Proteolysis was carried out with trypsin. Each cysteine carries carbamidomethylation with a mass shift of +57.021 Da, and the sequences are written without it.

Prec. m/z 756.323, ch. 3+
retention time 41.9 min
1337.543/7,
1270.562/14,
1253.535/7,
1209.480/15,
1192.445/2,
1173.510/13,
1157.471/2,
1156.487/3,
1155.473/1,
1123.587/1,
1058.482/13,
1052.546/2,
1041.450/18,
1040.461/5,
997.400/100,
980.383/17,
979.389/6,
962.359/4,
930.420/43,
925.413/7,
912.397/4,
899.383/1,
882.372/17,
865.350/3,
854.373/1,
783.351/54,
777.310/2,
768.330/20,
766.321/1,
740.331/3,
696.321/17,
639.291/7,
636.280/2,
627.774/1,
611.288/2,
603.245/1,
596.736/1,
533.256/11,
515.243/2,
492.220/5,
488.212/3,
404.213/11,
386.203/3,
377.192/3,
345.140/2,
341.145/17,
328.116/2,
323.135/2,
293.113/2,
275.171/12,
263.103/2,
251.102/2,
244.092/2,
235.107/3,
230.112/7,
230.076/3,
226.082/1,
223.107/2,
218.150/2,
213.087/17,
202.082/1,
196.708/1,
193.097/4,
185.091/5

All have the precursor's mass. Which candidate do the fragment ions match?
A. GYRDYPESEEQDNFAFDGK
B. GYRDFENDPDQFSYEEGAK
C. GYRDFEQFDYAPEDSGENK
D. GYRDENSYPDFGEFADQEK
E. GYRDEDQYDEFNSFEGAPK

The answer is B, GYRDFENDPDQFSYEEGAK. How many b and y ions match? 3 for A, 18 for B, 4 for C, 3 for D and 2 for E.

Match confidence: very strong
Assignments: 218.150 = y2, 275.171 = y3, 404.213 = y4, 533.256 = y5, 696.321 = y6, 783.351 = y7, 930.420 = y8, 1058.482 = y9, 1173.510 = y10, 1270.562 = y11, 377.192 = b3, 492.220 = b4, 639.291 = b5, 768.330 = b6, 882.372 = b7, 997.400 = b8, 1209.480 = b10, 1337.543 = b11, 386.203 = y4-H2O, 515.243 = y5-H2O, 766.321 = y7-NH3, 1040.461 = y9-H2O, 1041.450 = y9-NH3, 1156.487 = y10-NH3, 1253.535 = y11-NH3, 865.350 = b7-NH3, 979.389 = b8-H2O, 980.383 = b8-NH3, 1192.445 = b10-NH3, 596.736 = b10-NH3++, 193.097 = a2, 740.331 = a6, 854.373 = a7, 185.091 = internal DP-CO, 202.082 = internal ND-CO, 213.087 = internal DP, 223.107 = internal SY-CO, 226.082 = internal EN-H2O, 230.076 = internal ND, 235.107 = internal FS, 244.092 = internal EN, 251.102 = internal SY, 263.103 = internal DF, 293.113 = internal YE, 328.116 = internal DPD, 341.145 = internal PDQ, 488.212 = internal PDQF